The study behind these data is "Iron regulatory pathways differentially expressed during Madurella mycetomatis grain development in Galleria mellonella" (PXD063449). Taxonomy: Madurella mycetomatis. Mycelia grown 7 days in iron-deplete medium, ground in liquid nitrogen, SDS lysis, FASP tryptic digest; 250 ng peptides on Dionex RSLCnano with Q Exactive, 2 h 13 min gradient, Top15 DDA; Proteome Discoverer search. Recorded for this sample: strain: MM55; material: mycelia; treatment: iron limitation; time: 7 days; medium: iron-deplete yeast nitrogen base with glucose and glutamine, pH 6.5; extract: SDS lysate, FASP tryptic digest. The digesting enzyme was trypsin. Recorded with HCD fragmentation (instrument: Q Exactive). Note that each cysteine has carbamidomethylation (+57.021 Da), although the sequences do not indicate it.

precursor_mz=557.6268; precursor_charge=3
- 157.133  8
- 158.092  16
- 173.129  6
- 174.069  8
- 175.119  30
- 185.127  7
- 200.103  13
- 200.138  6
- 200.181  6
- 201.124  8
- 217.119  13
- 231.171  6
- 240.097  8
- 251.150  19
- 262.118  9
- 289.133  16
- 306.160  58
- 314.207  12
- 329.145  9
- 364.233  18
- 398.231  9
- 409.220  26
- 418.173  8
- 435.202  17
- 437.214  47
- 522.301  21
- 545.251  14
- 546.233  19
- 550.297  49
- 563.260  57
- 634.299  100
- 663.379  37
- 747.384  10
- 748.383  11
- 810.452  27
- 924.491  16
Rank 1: ADLHLLFNIAQEMR 99%
Molecular formula: C74H119N21O21S; Monoisotopic mass: 1669.8610 Da; Precursor mass error: -1.5 ppm; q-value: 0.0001; Precursor neutral mass: 1669.859 Da
Peak annotations:
mz,ion
157.13,internal IA-CO
158.09,y1-NH3
175.12,y1
185.13,internal IA
200.10,internal AQ
251.15,internal LH
262.12,internal FN
289.13,y2-NH3
306.16,y2
329.15,internal AQE
364.23,internal LHL
409.22,a4
418.17,y3-NH3
435.20,y3
437.21,b4
522.30,a5
545.25,y4-H2O
546.23,y4-NH3
550.30,b5
563.26,y4
634.30,y5
663.38,b6
747.38,y6
810.45,b7
924.49,b8